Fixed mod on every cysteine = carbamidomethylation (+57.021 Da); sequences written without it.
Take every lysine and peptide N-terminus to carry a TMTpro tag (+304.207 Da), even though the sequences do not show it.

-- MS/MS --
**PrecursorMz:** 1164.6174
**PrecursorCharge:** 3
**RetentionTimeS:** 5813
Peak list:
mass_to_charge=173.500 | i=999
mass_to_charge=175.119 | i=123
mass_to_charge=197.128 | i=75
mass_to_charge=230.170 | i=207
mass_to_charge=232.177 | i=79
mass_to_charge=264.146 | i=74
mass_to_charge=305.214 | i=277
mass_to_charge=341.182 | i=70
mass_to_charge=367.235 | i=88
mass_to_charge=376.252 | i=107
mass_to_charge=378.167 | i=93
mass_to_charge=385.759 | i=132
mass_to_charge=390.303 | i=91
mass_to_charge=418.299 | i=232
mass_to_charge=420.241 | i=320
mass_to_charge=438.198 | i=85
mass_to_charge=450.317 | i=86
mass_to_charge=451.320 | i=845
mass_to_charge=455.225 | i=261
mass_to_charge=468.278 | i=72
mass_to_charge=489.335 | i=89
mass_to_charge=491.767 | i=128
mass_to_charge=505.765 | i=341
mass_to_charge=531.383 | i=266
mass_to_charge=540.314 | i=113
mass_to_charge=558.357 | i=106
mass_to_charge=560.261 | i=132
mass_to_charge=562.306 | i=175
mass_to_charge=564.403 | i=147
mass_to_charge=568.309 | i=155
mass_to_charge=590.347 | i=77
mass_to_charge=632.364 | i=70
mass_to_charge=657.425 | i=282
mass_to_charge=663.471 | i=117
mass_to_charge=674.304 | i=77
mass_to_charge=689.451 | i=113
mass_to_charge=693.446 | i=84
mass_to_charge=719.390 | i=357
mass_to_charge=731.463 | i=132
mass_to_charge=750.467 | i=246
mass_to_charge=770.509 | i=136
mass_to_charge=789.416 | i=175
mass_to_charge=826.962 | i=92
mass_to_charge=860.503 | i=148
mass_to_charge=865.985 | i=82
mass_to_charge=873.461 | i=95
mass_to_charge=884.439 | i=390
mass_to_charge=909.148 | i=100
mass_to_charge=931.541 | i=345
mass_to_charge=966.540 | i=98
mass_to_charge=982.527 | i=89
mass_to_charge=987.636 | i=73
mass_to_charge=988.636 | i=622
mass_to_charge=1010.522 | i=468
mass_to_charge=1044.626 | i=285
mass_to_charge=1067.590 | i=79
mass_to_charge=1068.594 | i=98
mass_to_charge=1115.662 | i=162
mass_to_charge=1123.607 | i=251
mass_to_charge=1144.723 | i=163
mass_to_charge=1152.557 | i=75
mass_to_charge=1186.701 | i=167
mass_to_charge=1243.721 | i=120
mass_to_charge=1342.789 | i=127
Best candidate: DGIEPGHIPGSVNIPFTEFLTSEGLEK
Confidence: probable
PTMs: only the fixed ones
Calculated mass: 3490.8481 Da
Measured neutral mass: 3490.830 Da
Matched peaks: tag ion = 305.214 | internal PGSV = 341.182 | internal FTE = 378.167 | b1 = 420.241 | y1 = 451.320 | internal PGSVN = 455.225 | b7++ = 505.765 | b8++ = 562.306 | internal PGSVNI = 568.309 | b3 = 590.347 | y3 = 693.446 | b4 = 719.390 | y4 = 750.467 | b13++ = 789.416 | b6 = 873.461 | y6 = 966.540 | a7 = 982.527 | b7 = 1010.522 | y7 = 1067.590 | y7 iso1 = 1068.594 | b8 = 1123.607

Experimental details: Origin (species): Rattus norvegicus. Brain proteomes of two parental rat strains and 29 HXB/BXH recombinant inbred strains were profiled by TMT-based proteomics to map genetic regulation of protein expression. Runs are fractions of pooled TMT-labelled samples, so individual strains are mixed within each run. Recorded for this sample: material: whole brain. Proteins were proteolysed with trypsin. Fragment spectra were generated by HCD and measured on Orbitrap Fusion.